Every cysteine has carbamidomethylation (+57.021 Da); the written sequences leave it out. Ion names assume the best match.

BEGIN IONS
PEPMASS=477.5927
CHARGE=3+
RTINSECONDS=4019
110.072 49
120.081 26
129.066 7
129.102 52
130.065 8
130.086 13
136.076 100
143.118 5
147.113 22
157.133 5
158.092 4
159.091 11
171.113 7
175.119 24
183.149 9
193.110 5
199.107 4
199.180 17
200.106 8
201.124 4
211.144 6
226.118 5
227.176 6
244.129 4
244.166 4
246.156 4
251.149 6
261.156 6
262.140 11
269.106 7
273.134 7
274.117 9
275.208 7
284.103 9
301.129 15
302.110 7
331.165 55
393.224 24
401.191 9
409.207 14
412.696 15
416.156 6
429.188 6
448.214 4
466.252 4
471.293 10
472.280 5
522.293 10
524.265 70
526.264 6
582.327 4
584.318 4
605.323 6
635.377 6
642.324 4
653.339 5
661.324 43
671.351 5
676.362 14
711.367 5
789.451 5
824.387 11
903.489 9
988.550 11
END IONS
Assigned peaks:
129.102,y1-H2O
130.086,y1-NH3
147.113,y1
159.091,W immonium
199.180,a2
227.176,b2
275.208,y2
605.323,y5
642.324,b5
676.362,y6
789.451,y7
903.489,y8
Candidate: ILDWNIANTDKK (90%)
PTMs: none; Monoisotopic mass: 1429.7565 Da; Mass error: -0.2 ppm; Backbone bonds with an ion: 7 of 11; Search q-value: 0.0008; Source protein: Transaldolase (GEV33_006902, A0A8J6LBL0); Location: 193-204; Taxon: Tenebrio molitor; Precursor neutral mass: 1429.756 Da; Order taken from the database: D3-W4, N8-D10

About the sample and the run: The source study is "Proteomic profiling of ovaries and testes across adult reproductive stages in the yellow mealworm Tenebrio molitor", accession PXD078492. Species of origin: Tenebrio molitor. Sample details: material: ovary; time: 1 days post-eclosion. The proteins underwent trypsin digestion. Instrument used: Q Exactive HF. Fragmentation used: HCD.